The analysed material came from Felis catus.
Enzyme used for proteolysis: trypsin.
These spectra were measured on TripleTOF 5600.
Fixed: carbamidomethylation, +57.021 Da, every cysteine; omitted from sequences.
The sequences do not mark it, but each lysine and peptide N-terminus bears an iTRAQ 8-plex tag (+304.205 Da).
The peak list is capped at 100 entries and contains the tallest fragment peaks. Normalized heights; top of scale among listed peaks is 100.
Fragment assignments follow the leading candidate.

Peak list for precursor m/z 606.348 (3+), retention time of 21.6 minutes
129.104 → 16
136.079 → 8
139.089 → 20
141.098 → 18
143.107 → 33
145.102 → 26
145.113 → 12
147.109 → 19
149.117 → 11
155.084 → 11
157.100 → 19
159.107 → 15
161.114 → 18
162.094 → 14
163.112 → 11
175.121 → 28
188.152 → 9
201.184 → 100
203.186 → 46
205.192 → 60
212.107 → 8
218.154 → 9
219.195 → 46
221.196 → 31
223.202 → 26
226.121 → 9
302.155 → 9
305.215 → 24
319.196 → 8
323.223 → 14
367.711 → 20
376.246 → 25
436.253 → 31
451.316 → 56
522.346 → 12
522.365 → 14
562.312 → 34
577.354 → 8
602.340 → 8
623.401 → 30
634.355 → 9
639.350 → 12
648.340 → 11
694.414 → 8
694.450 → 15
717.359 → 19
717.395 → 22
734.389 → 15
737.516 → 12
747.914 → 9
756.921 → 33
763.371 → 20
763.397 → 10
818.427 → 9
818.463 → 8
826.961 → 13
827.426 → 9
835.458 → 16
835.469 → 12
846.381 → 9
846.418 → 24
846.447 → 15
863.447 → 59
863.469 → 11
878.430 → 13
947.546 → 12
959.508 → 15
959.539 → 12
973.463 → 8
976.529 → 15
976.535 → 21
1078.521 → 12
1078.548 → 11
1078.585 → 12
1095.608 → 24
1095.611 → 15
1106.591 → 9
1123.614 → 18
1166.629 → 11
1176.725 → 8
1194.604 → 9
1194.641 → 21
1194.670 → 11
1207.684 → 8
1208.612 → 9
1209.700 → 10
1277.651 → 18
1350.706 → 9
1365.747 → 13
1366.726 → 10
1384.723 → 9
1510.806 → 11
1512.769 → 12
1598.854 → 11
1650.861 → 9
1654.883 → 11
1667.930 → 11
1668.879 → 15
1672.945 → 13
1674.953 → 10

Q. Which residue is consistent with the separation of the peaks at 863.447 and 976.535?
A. Delta = 113.088; match: leucine or isoleucine (L/I) (residue mass 113.084).

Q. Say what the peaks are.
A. 451.32 y1 +K, 522.35 y2 +A, 623.40 y3 +T, 694.45 y4 +A, 376.25 b1 +A, 367.71 b4++ +SRD, 863.45 b5 +E, 976.54 b6 +I, 1123.61 b7 +F, 562.31 b7++, 1194.64 b8 +A, 648.34 b9++ +T, 1366.73 b10 +A, 717.40 b4-NH3, 846.42 b5-NH3, 959.51 b6-NH3, 1106.59 b7-NH3, 639.35 b9-H2O++, 835.46 a5, 1095.61 a7

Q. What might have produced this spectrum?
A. ASRDEIFATAK (confidence 0.99)

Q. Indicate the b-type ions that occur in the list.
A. b1, b4, b5, b6, b7, b8, b9 and b10.